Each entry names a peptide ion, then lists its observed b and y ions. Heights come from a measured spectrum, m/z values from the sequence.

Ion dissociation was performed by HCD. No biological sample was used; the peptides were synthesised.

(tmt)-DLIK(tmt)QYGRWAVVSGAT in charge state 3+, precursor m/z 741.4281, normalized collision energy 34
120.066 <100> y(1)
191.103 <42> y(2)
248.124 <4> y(3)
335.156 <12> y(4)
345.197 <94> b(1)
434.225 <4> y(5)
458.281 <35> b(2)
464.815 <31> b(4)++
528.845 <35> b(5)++
571.365 <27> b(3)
610.376 <19> b(6)++
638.887 <10> b(7)++
716.937 <23> b(8)++
809.977 <13> b(9)++
826.460 <8> y(13)++
845.496 <71> b(10)++
883.002 <8> y(14)++
895.030 <69> b(11)++
939.544 <29> y(15)++
944.564 <31> b(12)++
988.080 <25> b(13)++
1016.591 <44> b(14)++
1052.109 <12> b(15)++
1166.595 <8> y(11)
1294.654 <8> y(12)

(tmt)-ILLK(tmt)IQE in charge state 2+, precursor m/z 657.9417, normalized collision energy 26
276.119 <4> y(2)
343.254 <49> b(1)
389.203 <2> y(3)
456.338 <22> b(2)
463.844 <36> b(4)++
486.818 <1> y(6)++
520.386 <65> b(5)++
569.422 <15> b(3)
584.415 <100> b(6)++
746.461 <14> y(4)
859.545 <13> y(5)
926.680 <2> b(4)
972.629 <27> y(6)

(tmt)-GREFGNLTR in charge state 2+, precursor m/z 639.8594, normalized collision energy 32
175.119 <100> y(1)
287.192 <7> b(1)
389.251 <9> y(3)
443.293 <14> b(2)
445.738 <7> b(6)++
502.280 <11> b(7)++
552.804 <23> b(8)++
560.315 <10> y(5)
572.335 <9> b(3)
707.383 <26> y(6)
836.426 <24> y(7)
890.468 <12> b(6)
1003.552 <12> b(7)
1104.600 <71> b(8)